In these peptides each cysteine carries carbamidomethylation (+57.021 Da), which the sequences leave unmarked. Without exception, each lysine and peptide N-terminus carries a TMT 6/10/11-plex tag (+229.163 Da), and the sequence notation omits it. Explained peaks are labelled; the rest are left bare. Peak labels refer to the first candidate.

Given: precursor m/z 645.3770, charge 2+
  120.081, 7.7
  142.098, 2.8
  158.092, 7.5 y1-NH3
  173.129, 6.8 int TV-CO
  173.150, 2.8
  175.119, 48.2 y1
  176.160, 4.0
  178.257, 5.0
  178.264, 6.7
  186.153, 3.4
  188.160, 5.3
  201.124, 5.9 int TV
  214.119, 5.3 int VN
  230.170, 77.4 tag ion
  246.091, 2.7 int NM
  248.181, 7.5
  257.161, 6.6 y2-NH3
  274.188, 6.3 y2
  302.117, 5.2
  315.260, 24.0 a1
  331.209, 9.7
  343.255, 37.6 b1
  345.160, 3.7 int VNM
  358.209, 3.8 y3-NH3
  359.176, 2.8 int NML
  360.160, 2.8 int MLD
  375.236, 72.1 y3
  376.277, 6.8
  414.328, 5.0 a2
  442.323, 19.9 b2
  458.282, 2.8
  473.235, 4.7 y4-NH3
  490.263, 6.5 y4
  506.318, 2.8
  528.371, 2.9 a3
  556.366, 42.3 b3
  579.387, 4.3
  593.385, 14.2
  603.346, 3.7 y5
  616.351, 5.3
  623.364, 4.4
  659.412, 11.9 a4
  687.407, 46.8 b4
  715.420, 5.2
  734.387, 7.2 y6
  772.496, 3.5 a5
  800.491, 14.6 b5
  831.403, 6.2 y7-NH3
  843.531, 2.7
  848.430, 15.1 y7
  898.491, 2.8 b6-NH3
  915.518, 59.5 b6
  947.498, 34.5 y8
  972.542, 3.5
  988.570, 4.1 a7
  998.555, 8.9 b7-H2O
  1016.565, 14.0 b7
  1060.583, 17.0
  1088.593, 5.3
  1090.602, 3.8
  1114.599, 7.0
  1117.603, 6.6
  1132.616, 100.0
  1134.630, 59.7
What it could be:
- LVNMLDTVR (0.99)
PTMs: only the fixed ones
Mass error: +1.4 ppm
Intensity explained: 67%
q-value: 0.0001
Protein's organism: Cricetulus griseus
Measured neutral mass: 1288.739 Da

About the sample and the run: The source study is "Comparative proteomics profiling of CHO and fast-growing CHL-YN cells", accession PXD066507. Derived from Cricetulus griseus. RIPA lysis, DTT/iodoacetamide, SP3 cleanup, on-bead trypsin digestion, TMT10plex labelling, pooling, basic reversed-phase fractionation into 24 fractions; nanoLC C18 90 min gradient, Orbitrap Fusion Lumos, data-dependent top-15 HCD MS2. Conditions of this sample: tmt channels: CHO-K1-IgG cells, CHL-YN-IgG cells, lung tissue (triplicates); fraction: 24. Enzyme used for proteolysis: trypsin. Peptides were fragmented with HCD and the spectra were recorded on Orbitrap Fusion Lumos.